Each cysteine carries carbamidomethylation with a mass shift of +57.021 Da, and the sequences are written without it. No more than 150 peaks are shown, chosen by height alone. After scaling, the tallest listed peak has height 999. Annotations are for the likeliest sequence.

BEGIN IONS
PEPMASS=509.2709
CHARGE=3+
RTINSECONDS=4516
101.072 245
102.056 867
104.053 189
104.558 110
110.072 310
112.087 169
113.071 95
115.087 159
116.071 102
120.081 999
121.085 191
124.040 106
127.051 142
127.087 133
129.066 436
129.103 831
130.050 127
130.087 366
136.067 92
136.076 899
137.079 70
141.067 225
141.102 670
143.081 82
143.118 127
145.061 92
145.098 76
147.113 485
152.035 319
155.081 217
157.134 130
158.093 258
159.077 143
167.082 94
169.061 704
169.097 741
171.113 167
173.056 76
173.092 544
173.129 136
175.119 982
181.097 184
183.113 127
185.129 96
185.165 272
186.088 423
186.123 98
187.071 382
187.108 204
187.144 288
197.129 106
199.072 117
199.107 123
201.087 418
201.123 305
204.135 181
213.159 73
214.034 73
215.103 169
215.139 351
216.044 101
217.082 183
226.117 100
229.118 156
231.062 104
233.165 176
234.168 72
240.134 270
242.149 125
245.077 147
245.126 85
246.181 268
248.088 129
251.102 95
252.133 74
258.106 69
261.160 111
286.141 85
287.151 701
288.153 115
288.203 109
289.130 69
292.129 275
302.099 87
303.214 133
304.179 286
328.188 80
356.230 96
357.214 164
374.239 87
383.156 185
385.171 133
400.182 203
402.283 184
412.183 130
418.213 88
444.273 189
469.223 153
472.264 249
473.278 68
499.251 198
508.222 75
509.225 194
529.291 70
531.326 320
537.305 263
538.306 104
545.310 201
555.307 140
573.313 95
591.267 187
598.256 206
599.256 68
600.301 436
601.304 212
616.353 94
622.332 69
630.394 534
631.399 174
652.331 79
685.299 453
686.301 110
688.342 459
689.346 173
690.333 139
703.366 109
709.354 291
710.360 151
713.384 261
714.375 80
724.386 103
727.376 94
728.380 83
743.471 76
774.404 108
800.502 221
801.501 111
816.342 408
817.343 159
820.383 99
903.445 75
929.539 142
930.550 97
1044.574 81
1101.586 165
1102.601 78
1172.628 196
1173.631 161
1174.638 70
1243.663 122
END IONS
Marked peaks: 175.119 (y1 +R), 303.214 (y2 +K), 402.283 (y3 +V), 531.326 (y4 +E), 630.394 (y5 +V), 743.471 (y6 +I), 800.502 (y7 +G), 929.539 (y8 +E), 1044.574 (y9 +D), 1101.586 (y10 +G), 1172.628 (y11 +A), 1243.663 (y12 +A), 622.332 (y12 2+), 186.088 (b2 +GQ), 169.061 (b2-NH3), 158.093 (a2), 101.072 (imm Q), 102.056 (imm E), 112.087 (imm R-NH3), 631.399 (y5 M+1), 801.501 (y7 M+1), 930.550 (y8 M+1), 1173.631 (y11 M+1), 1174.638 (y11 M+2)
Putative peptide: GQPAAGDEGIVEVKR (prob. 0.99)
Formula: C64H108N20O23
Monoisotopic mass: 1524.7896 Da
Error: +0.8 ppm
Share of listed intensity explained: 21%
Cleavages seen: 13 of 14
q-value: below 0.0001
Protein: 2-oxoacid:ferredoxin/flavodoxin oxidoreductase, gamma subunit (L490_4275, A0ABR4RJK6)
Measured neutral mass: 1524.791 Da
Probably co-isolated: FRPATDEGDYQVK, charge 3, m/z 509.25; its peaks: 147.113 (y1), 246.181 (y2), 304.179 (b2), 374.239 (y3), 472.264 (b4), 537.305 (y4), 573.313 (b5), 652.331 (y5), 688.342 (b6), 709.354 (y6)

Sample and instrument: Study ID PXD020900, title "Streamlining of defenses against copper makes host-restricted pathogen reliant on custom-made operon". The sample was taken from Bordetella bronchiseptica. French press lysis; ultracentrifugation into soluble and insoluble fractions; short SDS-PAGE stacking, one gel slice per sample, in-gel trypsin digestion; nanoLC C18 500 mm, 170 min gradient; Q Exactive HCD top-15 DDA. Recorded for this sample: material: cells; medium: Stainer-Scholte medium. Digest: trypsin. Acquired on Q Exactive.